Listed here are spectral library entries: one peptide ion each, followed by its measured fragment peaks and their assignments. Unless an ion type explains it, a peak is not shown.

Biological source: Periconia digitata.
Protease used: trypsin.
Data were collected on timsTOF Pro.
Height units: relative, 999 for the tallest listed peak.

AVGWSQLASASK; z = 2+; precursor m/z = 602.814
392.208[69] y4
463.244[191] y5
489.263[29] y9^2
558.295[55] y11-H2O^2
576.328[95] y6
704.387[272] y7
773.418[47] y8-H2O
791.419[877] y8
977.502[56] y9
1016.495[234] y10-H2O
1034.522[999] y10
1058.540[22] b11
1204.616[127] p
Confidence: 99%